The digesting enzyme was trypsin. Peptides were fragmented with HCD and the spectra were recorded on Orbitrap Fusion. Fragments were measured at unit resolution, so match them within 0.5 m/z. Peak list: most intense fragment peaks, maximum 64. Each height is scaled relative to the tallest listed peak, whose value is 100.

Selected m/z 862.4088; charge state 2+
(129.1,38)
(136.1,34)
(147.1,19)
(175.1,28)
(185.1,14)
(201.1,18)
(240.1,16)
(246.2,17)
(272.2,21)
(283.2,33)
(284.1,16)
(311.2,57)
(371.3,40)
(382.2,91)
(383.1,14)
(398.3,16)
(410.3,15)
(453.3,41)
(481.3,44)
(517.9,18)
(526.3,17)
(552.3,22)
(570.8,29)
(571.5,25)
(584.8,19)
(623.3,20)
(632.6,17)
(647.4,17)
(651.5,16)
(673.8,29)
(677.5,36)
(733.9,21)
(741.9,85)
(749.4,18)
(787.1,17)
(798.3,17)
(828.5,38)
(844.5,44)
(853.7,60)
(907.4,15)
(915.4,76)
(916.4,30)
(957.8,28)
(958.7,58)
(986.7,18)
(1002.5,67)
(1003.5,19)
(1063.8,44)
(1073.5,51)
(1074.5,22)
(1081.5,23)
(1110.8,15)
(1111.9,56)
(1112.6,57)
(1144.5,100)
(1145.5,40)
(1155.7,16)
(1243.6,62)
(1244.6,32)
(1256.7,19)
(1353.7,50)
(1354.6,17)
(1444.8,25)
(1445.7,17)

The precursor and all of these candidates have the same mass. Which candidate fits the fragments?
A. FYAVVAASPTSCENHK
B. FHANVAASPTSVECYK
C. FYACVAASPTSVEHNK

Option A: FYAVVAASPTSCENHK. Count of matched b and y ions: 12 for A, 3 for B and 5 for C.

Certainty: 99%
Peak annotations: y1 +K 147.1; y3 +NH 398.3; y8 915.4; y9 +S 1002.5; y10 +A 1073.5; y11 +A 1144.5; y12 +V 1243.6; b2 +FY 311.2; b3 +A 382.2; b4 +V 481.3; b6 +VA 651.5; y1-H2O 129.1; a2 283.2; a4 453.3; a5 552.3; a6 623.3; prec-H2O²⁺ 853.7; imm(Y) 136.1; b3 13C 383.1; y8 13C 916.4; y9 13C 1003.5; y10 13C 1074.5; y11 13C 1145.5; y12 13C 1244.6